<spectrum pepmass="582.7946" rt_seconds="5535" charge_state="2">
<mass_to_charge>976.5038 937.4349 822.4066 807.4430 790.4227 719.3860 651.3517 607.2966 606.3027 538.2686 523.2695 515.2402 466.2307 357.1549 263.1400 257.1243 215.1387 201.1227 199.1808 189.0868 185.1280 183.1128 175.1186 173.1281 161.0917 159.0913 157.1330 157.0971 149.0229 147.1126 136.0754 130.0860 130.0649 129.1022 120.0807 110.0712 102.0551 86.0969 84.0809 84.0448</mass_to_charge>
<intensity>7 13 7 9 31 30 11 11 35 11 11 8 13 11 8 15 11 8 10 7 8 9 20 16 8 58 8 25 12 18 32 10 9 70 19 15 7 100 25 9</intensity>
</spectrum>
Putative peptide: TSWAIGLTC[Carbamidomethyl]R (99%)
Modified residues: carbamidomethylation on C9; Formula: C50H81N15O15S; Calculated mass: 1163.5757 Da; Error: -0.9 ppm; Share of listed intensity explained: 46%; Bond coverage: 5 of 9; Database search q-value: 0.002; Neutral mass: 1163.575 Da; Peptide ends: one end was not made by the enzyme
Matched peaks:
mz,ion
86.0969,immonium L/I
157.1330,internal AI-CO
159.0913,immonium W
161.0917,a2
175.1186,y1
185.1280,internal AI
189.0868,b2
215.1387,internal LT
357.1549,b3-H2O
523.2695,y9-H2O++
606.3027,y5
719.3860,y6
790.4227,y7
976.5038,y8

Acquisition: Organism of origin: Schistosoma mansoni. Sample conditions: material: male posterior third (back end); time: adult, 45 days after mouse infection; sex: male. Peptides were generated by digestion with trypsin.